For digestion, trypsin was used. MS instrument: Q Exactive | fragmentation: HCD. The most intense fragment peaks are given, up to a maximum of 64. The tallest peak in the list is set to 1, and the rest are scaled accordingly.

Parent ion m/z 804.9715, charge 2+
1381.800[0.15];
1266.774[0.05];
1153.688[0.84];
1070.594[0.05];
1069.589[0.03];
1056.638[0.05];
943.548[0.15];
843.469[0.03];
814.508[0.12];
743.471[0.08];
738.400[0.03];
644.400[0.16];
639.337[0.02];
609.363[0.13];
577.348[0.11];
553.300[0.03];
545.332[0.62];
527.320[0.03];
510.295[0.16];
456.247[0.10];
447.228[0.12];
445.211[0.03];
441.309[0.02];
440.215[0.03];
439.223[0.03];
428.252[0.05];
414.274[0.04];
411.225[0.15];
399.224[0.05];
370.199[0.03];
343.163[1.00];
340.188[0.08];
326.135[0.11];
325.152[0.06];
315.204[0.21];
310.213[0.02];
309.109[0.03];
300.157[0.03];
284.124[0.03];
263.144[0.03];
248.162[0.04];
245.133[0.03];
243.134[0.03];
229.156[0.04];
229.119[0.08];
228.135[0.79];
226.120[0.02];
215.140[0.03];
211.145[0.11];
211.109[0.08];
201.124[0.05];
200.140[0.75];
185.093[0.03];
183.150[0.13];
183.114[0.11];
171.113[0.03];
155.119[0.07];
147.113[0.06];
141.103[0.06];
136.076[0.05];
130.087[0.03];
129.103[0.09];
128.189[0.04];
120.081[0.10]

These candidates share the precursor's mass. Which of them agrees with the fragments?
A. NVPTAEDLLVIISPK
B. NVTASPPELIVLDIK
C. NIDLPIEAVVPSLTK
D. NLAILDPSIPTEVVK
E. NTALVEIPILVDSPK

C (NIDLPIEAVVPSLTK). Series b and y, matched ions: 1 for A, 1 for B, 16 for C, 3 for D and 1 for E.

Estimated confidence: very strong
Identified fragments: 129.103 (y1-H2O), 130.087 (y1-NH3), 147.113 (y1), 171.113 (int. AV), 183.114 (int. SL-H2O), 183.150 (int. LP-CO), 185.093 (int. PS), 200.140 (a2), 201.124 (int. SL), 211.109 (b2-NH3), 211.145 (int. LP), 215.140 (int. LT), 228.135 (b2), 229.119 (int. ID), 243.134 (int. IE), 248.162 (y2), 300.157 (int. EAV), 325.152 (b3-H2O), 326.135 (b3-NH3), 340.188 (int. PIE), 343.163 (b3), 399.224 (int. EAVV), 411.225 (int. PIEA), 428.252 (a4), 439.223 (b4-NH3), 456.247 (b4), 510.295 (int. PIEAV), 527.320 (y5-H2O), 545.332 (y5), 553.300 (b5), 577.348 (y11++), 609.363 (int. PIEAVV), 644.400 (y6), 743.471 (y7), 814.508 (y8), 943.548 (y9), 1056.638 (y10), 1153.688 (y11), 1266.774 (y12), 1381.800 (y13)